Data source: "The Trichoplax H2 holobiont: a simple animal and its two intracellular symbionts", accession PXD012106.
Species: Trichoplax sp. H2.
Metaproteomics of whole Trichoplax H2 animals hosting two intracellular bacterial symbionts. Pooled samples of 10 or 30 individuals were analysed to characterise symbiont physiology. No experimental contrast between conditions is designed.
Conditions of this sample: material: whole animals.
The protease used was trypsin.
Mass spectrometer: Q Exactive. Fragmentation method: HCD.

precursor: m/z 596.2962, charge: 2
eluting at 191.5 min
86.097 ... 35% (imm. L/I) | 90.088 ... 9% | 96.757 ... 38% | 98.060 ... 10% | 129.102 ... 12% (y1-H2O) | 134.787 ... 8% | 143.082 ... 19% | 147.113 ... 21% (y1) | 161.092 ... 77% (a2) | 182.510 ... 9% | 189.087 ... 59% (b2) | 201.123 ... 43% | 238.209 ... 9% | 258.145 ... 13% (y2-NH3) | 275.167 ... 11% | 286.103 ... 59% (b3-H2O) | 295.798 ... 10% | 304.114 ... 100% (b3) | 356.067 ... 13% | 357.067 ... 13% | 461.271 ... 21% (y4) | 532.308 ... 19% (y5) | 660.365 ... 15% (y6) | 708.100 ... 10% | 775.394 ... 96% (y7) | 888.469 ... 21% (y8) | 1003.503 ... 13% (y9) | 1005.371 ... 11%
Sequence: TSDIDQASVQK (0.99)
PTMs: none | Chemical formula: C48H82N14O21 | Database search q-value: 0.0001 | Protein match: Dolichyl-diphosphooligosaccharide--protein glycosyltransferase subunit 2 (TRIADDRAFT_64329, B3SAA0) | Residues: 383-393 | Neutral mass: 1190.578 Da | Residues the ladder does not order: T1-S2, S8-Q10